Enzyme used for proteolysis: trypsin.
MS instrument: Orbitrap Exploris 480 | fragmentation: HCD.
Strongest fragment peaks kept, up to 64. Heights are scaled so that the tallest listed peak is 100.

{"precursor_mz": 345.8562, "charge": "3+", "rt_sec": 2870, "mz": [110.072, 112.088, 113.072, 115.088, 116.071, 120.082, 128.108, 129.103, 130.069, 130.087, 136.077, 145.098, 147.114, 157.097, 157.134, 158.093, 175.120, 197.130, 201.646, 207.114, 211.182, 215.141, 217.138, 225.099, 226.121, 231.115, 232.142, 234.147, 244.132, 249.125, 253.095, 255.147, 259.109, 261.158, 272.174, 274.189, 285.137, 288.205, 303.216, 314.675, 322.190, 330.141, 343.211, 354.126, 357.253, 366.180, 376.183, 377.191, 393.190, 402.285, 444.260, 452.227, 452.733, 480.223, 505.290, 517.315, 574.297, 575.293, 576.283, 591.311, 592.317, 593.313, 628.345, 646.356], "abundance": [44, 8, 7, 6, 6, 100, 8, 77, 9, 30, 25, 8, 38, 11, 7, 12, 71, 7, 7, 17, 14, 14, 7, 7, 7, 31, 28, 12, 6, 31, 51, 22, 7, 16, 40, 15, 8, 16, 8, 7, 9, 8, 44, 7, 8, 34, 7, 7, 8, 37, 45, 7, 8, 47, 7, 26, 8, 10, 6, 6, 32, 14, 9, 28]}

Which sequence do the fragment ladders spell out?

With m/z 345.8562 and charge 3+, the precursor has a neutral mass of 1034.547 Da.

The y series goes from the C-terminus, and its starting value is water plus a proton (19.018):
y1 147.114: +128.096 = K
y2 303.216: +156.102 = R
y3 402.285: +99.069 = V
y4 517.315: +115.030 = D
y5 646.356: +129.041 = E
Delta (MH+ - last y): 389.20 = a gap of unknown composition

These singly charged ions give only part of the sequence: [389.20 Da]EDVRK.

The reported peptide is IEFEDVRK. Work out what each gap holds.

Gap 389.20 -> IEF (389.195)
The whole peptide comes to 1034.540 Da, against 1034.547 measured.

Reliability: 99%
Labelled peaks: [(147.114, "y1"), (303.216, "y2"), (402.285, "y3"), (201.646, "y3 2+"), (517.315, "y4"), (646.356, "y5"), (129.103, "y1-H2O"), (130.087, "y1-NH3"), (628.345, "y5-H2O"), (314.675, "y5-H2O 2+"), (452.733, "y7-H2O 2+"), (215.141, "a2"), (112.088, "Imm-R-NH3"), (120.082, "Imm-F")]